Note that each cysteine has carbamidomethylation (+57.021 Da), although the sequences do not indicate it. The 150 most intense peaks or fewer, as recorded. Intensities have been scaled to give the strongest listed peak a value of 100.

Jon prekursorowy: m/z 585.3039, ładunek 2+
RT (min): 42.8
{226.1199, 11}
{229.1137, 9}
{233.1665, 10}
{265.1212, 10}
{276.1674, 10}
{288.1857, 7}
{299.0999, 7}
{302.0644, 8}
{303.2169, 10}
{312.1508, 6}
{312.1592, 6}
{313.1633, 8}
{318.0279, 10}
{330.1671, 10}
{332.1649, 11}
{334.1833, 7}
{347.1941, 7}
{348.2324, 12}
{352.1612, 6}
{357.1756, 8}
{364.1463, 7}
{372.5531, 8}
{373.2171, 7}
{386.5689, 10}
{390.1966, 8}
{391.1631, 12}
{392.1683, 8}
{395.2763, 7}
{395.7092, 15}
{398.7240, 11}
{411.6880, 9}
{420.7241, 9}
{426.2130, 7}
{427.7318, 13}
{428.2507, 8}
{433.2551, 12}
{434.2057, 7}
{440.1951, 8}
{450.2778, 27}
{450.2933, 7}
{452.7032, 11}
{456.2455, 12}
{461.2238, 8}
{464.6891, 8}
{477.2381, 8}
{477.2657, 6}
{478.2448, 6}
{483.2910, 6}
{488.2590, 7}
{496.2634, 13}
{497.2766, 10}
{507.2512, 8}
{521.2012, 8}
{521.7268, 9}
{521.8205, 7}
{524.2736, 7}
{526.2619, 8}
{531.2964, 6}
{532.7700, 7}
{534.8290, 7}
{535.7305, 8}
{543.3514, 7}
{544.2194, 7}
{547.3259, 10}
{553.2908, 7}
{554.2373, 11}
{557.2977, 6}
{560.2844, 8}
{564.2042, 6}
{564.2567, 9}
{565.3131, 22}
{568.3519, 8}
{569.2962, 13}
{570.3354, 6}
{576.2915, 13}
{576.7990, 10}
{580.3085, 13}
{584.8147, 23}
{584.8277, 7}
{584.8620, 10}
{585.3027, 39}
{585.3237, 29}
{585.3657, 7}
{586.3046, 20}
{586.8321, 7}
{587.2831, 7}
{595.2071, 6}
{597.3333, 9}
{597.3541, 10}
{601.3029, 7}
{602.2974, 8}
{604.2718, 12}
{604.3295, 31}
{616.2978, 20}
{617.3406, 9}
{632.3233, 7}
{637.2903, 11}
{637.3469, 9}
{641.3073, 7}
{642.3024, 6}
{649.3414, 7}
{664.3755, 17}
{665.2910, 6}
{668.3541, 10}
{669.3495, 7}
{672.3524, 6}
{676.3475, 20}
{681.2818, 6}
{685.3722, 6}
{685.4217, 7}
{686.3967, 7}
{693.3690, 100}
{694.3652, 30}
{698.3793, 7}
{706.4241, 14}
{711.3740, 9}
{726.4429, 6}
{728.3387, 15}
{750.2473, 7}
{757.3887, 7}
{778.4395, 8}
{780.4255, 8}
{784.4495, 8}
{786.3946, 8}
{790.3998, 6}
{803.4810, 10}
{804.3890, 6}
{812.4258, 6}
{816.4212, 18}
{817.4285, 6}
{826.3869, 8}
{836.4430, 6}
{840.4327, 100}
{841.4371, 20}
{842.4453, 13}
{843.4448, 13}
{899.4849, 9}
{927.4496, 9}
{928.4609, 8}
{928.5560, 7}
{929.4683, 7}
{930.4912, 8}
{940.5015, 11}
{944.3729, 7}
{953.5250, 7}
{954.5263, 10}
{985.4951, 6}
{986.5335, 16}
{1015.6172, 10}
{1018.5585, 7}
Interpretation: DTLFQDFKR
Probability correct: 99%
PTMs: none | Formula: C53H80N14O16 | Precursor error: +4.8 ppm | Share of listed intensity explained: 28% | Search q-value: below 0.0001 | Protein's organism: Homo sapiens | Observed mass: 1168.593 Da | Order not shown by the fragments: D1-T2, K8-R9
Peak identities:
303.2169,y2
312.1592,b3-18
330.1671,b3
347.1941,y5(2+)
391.1631,internal FQD
420.7241,y6(2+)
433.2551,y3-17
450.2778,y3
477.2381,b4
477.2657,y7(2+)
565.3131,y4
576.2915,parent-18(2+)
585.3027,parent(2+)
587.2831,b5-18
676.3475,y5-17
693.3690,y5
840.4327,y6
841.4371,y6 iso1
842.4453,y6 iso2
843.4448,y6 iso3
953.5250,y7

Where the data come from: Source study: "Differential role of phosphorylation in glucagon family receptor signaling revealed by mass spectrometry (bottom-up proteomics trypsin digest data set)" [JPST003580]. The sample was prepared from Homo sapiens. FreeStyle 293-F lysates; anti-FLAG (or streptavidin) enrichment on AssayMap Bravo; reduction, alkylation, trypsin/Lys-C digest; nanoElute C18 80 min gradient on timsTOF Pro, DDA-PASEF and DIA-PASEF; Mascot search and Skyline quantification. Protease used: trypsin.